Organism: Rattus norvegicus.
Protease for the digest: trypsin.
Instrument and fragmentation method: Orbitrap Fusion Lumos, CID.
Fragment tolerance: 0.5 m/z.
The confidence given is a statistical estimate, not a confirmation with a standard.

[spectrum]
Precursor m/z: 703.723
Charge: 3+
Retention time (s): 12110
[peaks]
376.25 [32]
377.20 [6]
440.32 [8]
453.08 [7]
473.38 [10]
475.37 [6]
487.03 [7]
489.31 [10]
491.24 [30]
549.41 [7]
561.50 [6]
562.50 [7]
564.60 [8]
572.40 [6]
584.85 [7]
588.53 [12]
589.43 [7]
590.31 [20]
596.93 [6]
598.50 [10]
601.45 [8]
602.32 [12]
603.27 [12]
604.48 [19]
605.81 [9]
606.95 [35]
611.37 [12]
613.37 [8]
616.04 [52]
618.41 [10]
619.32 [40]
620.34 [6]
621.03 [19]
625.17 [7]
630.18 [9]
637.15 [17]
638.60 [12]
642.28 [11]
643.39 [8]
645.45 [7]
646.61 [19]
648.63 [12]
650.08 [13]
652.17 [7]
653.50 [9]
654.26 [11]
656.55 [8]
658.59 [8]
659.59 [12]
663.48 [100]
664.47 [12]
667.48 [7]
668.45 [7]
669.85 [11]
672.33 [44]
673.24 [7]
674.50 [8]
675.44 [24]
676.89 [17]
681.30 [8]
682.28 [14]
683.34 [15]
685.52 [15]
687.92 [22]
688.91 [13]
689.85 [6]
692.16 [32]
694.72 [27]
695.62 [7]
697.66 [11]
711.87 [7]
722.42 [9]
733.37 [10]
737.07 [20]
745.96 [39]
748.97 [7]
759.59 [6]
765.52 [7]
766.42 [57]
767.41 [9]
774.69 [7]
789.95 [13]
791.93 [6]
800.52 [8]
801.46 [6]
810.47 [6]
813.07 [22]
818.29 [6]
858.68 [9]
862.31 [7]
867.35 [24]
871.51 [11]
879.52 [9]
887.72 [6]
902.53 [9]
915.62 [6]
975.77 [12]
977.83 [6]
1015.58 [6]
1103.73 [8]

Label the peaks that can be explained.
376.25	y1
377.20	y1 M+1
491.24	y2
602.32	y3-NH3
604.48	y8 2+
606.95	b9-H2O 2+
616.04	b9 2+
619.32	y3
620.34	y3 M+1
663.48	b10-H2O 2+
668.45	y9 2+
672.33	b10 2+
737.07	b11-H2O 2+
745.96	b11 2+
766.42	y4
767.41	y4 M+1
867.35	b13 2+
879.52	y5
902.53	b6
1015.58	b7

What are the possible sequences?
(+229.16)-TDVTQQLNTLFQDK(+229.16) (99%)